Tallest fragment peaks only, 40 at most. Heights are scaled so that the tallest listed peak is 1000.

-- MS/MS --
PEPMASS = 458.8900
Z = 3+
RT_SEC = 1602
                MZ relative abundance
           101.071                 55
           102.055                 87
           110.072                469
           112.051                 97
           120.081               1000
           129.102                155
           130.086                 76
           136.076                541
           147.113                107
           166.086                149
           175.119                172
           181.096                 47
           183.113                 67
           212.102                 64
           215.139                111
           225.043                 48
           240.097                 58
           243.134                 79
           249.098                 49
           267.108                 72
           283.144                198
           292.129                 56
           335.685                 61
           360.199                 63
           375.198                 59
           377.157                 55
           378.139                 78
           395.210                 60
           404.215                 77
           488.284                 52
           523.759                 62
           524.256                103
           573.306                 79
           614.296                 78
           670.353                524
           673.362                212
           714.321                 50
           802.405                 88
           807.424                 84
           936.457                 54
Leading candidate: FYQEHPNVANR
Confidence in the match: 99%
Elemental formula: C61H87N19O18 | Calculated mass: 1373.6476 Da | Mass error: +0.4 ppm | Bonds covered: 7 of 10 | Taxon: Drosophila melanogaster | Neutral mass: 1373.648 Da | Termini: one end was not made by the enzyme | Order not fixed by the main ion series: Y2-Q3, N7-V8, A9-N10
Annotated peaks: imm. Q (101.071), imm. E (102.055), imm. H (110.072), imm. F (120.081), imm. Y (136.076), y1 (175.119), internal PN (212.102), internal EH-H2O (249.098), internal EH (267.108), a2 (283.144), internal YQ (292.129), y6^2 (335.685), y3 (360.199), y7^2 (404.215), y9-H2O^2 (523.759), y9-NH3^2 (524.256), y5 (573.306), y10^2 (614.296), y7 (807.424), y8 (936.457)

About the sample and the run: The sample is from Drosophila melanogaster. Digestion protease: trypsin. The spectra come from Q Exactive, and fragmentation was by HCD.